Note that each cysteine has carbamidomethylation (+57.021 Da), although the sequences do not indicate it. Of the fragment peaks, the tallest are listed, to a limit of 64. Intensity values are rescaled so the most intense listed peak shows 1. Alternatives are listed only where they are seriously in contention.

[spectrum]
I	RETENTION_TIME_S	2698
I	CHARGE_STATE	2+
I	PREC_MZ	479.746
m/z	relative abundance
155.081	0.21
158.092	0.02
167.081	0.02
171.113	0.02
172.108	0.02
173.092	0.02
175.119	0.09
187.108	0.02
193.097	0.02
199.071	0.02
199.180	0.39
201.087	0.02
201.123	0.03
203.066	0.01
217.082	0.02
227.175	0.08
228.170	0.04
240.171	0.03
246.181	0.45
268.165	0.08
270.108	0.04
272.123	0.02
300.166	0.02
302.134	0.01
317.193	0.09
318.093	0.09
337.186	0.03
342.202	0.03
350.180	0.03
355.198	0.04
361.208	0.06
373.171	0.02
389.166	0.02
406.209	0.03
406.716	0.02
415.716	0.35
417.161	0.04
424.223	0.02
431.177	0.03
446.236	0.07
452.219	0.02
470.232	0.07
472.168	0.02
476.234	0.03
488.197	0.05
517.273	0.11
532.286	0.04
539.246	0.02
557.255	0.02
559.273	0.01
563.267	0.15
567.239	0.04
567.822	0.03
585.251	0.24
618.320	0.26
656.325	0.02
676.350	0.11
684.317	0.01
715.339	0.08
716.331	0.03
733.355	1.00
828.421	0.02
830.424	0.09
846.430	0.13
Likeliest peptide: GAPGLSDDVK
Probability: 99%
Modifications: none
Elemental formula: C40H67N11O16
Intensity explained: 35%
Protein match: PaxA, putative (SPO0227, Q5LX13)
Position in protein: 88-97
Species: Ruegeria pomeroyi
Neutral mass: 957.477 Da
Order not shown by the fragments: G1-A2, P3-G4, V9-K10
Peak identities: 228.170 y2-H2O, 246.181 y2, 268.165 PGL internal, 318.093 SDD internal, 355.198 PGLS internal, 361.208 y3, 373.171 GLSD internal, 415.716 y8^2, 417.161 SDDV internal, 431.177 LSDD internal, 476.234 y4, 563.267 y5, 585.251 PGLSDD internal, 676.350 y6, 830.424 y8

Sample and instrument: Organisms in this study: Alteromonas macleodii and Ruegeria pomeroyi DSS-3. Conditions of this sample: strain: DSS-3; material: cells; medium: glucose + acetate. Cleavage enzyme: trypsin. The data come from Orbitrap Fusion.